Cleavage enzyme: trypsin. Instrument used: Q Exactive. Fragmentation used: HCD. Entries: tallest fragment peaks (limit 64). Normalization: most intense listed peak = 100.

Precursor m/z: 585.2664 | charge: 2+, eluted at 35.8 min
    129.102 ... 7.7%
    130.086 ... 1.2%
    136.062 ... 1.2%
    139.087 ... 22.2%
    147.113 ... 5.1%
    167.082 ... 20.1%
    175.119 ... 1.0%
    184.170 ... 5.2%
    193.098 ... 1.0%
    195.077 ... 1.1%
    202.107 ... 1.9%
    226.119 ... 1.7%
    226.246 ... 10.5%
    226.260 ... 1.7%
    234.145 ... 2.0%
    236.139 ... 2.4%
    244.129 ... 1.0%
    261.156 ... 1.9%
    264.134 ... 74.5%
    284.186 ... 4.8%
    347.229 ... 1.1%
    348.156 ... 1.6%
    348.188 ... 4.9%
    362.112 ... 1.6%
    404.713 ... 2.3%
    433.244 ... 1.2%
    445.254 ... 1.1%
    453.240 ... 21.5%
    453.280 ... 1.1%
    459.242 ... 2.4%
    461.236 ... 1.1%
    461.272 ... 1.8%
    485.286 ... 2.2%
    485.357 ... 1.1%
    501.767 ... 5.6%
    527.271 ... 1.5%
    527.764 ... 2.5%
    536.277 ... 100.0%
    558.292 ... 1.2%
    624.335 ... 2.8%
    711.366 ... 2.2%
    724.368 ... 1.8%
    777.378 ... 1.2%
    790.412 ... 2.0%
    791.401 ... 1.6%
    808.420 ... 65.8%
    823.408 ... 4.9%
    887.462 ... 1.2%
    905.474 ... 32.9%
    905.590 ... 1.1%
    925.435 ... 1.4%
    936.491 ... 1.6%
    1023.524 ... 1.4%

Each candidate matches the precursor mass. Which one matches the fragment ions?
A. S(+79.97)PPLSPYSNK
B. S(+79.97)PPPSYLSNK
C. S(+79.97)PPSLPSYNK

Option: B; peptide: S(+79.97)PPPSYLSNK. The b and y ions that match come to 9 for A, 12 for B and 8 for C.

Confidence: 99%
Ions assigned: 129.102 is y1-H2O, 130.086 is y1-NH3, 147.113 is y1, 167.082 is b2-H3PO4, 244.129 is y2-NH3, 261.156 is y2, 264.134 is b3-H3PO4, 348.156 is int(PSY), 348.188 is y3, 362.112 is b3, 404.713 is y7²⁺, 453.240 is y8²⁺, 461.272 is y4, 501.767 is y9²⁺, 536.277 is p-H3PO4²⁺, 558.292 is int(PPSYL), 624.335 is y5, 711.366 is y6, 724.368 is b7-H3PO4, 790.412 is y7-H2O, 791.401 is y7-NH3, 808.420 is y7, 887.462 is y8-H2O, 905.474 is y8, 925.435 is b9-H3PO4